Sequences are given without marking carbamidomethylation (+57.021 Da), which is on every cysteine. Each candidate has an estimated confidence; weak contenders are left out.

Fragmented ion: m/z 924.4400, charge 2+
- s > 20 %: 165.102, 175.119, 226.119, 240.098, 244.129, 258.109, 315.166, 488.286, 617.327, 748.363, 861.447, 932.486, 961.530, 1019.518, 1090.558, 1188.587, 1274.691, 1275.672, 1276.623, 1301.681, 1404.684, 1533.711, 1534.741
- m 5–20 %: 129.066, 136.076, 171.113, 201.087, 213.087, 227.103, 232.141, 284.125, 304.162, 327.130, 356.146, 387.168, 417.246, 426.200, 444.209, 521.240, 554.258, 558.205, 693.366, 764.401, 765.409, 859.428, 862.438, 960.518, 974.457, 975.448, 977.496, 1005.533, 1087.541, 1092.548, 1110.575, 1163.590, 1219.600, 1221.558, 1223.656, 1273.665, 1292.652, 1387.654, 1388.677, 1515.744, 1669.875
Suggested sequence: GSVAEQGEASALMEAIER
Estimated confidence: firm, 99%
Modifications: none | Calculated mass: 1846.8731 Da | Error: -4.1 ppm | Intensity explained: 56% | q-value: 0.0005 | Measured neutral mass: 1846.865 Da | Residues the ladder does not order: G1-V3
Ions assigned:
| m/z | ion |
|---|---|
| 175.119 | y1 |
| 304.162 | y2 |
| 417.246 | y3 |
| 488.286 | y4 |
| 617.327 | y5 |
| 748.363 | y6 |
| 861.447 | y7 |
| 932.486 | y8 |
| 1019.518 | y9 |
| 1090.558 | y10 |
| 1219.600 | y11 |
| 1276.623 | y12 |
| 1404.684 | y13 |
| 1533.711 | y14 |
| 244.129 | b3 |
| 315.166 | b4 |
| 444.209 | b5 |
| 1387.654 | y13-NH3 |
| 226.119 | b3-H2O |
| 426.200 | b5-H2O |
| 554.258 | b6-H2O |
| 171.113 | int(VA) |
| 201.087 | int(AE) |
| 240.098 | int(EQ-H2O) |
| 258.109 | int(EQ) |

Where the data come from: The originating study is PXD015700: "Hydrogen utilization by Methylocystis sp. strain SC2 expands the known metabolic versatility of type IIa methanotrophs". Derived from Methylocystis hydrogenophila. Recorded for this sample: strain: SC2; material: cells. The digest was prepared with trypsin. For these measurements the instrument was Q Exactive.